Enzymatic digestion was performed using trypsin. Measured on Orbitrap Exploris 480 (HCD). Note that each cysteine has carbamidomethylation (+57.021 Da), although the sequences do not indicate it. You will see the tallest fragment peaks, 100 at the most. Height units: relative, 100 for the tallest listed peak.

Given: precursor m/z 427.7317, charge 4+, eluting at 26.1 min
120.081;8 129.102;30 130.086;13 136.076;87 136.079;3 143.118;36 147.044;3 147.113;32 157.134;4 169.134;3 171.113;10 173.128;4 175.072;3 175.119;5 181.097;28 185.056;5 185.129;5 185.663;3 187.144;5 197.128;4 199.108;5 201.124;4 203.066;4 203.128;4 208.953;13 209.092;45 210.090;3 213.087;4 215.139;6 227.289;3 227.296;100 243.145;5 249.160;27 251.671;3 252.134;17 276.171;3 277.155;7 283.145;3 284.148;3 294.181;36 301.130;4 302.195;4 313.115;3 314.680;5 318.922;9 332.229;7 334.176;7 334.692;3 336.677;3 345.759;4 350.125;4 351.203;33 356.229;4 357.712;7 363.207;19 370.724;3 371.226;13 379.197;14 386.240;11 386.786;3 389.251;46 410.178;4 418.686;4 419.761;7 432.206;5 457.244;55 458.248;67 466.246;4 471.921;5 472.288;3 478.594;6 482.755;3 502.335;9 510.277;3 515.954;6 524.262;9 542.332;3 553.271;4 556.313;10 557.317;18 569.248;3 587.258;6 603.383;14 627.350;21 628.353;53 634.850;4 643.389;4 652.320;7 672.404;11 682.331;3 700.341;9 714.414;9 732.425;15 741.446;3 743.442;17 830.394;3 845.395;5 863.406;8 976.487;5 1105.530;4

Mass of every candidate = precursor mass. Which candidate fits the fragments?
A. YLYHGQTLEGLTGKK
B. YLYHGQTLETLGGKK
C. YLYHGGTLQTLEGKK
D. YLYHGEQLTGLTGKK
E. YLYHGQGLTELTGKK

The peptide is YLYHGQTLETLGGKK (B). Matched b and y ions stand at 12 for A, 15 for B, 4 for C, 8 for D and 4 for E.

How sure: 0.99
Explained peaks:
129.102 → y1-H2O
130.086 → y1-NH3
136.076 → imm Y
147.113 → y1
243.145 → GGK internal
249.160 → a2
251.671 → y5(2+)
277.155 → b2
302.195 → y6(2+)
332.229 → y3
356.229 → LGGK internal
357.712 → y7-H2O(2+)
389.251 → y4
432.206 → b7(2+)
502.335 → y5
553.271 → b9(2+)
557.317 → y11-H2O(2+)
603.383 → y6
634.850 → y12(2+)
714.414 → y7-H2O
732.425 → y7
845.395 → b7-H2O
863.406 → b7
976.487 → b8
1105.530 → b9